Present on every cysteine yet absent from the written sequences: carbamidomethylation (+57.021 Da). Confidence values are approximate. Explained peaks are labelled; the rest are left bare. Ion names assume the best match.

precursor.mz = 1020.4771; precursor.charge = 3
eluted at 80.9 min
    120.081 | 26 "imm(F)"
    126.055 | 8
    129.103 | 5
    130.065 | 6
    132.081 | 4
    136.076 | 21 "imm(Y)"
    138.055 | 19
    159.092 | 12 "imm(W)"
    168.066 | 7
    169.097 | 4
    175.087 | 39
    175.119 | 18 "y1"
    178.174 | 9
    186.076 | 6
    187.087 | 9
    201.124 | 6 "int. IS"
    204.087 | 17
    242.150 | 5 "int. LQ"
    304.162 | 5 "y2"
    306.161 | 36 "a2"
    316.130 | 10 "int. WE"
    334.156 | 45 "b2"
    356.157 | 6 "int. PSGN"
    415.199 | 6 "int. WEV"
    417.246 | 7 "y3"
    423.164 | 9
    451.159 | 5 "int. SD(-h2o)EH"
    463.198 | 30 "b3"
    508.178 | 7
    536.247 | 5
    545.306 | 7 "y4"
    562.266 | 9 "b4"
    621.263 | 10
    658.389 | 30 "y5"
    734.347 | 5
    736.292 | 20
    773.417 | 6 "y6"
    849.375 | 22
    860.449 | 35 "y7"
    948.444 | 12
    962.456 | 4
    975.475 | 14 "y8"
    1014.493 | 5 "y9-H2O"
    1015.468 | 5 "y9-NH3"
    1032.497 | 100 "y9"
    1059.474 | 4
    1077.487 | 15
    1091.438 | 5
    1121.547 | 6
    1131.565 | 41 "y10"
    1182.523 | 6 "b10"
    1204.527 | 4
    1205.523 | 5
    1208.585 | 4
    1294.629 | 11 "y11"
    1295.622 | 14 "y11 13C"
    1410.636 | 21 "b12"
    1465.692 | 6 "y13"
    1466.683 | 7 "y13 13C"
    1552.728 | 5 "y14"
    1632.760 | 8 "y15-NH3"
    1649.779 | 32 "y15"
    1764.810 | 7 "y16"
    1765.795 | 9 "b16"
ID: FWEVISD(-h2o)EHGIDPSGNYVGDSDLQLER, possible, 60% or FWEVIS(-h2o)DEHGIDPSGNYVGDSDLQLER, unlikely, 15% or FWEVISDE(-h2o)HGIDPSGNYVGDSDLQLER, unlikely, 10%
Precursor neutral mass: 3058.409 Da

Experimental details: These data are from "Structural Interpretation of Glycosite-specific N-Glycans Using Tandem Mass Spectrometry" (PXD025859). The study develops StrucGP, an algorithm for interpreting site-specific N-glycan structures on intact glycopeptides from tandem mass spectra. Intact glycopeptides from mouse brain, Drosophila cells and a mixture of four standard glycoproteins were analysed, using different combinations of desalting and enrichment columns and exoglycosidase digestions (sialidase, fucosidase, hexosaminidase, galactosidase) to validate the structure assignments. The sample: organism: Mus musculus; material: brain; treatment: hexosaminidase. Protein cleavage by trypsin. Which instrument and fragmentation? Orbitrap Fusion Lumos and HCD.